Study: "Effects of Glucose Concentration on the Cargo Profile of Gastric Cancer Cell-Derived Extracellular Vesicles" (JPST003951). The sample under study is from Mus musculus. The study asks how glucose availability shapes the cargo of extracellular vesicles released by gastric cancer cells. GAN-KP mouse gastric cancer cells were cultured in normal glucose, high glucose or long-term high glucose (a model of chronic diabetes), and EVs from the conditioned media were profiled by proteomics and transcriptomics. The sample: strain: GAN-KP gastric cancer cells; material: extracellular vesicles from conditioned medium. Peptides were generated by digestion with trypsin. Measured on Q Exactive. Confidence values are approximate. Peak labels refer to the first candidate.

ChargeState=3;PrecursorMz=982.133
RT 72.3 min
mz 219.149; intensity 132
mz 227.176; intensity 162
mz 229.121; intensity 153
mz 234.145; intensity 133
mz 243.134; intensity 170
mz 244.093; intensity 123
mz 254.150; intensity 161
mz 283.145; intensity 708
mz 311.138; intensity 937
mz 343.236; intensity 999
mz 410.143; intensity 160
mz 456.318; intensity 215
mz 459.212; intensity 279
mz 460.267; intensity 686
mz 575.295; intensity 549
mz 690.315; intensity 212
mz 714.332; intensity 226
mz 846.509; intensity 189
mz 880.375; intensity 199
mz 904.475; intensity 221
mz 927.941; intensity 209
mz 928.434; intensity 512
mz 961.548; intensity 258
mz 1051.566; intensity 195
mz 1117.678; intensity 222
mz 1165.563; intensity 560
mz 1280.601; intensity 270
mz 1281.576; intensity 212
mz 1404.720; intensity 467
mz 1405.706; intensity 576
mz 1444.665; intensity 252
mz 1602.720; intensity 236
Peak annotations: y3 at 460.267 | y4 at 575.295 | y9 at 1165.563 | y10 at 1280.601 | y16++ at 927.941 | b7 at 880.375 | int(PGV) at 254.150
Putative peptide: VM[Oxidation]DFLEEPIPGVGTYDDFNTIDWVR
Estimated confidence: 90%
Mods: oxidation on M2 | Chemical formula: C134H194N30O43S | Monoisotopic mass: 2943.3637 Da | Bond coverage: 6 of 24 | Protein: H(+)/Cl(-) exchange transporter 5 (Clcn5, Q9WVD4) | Position in protein: 70-94 | Taxon: Mus musculus | Precursor neutral mass: 2943.377 Da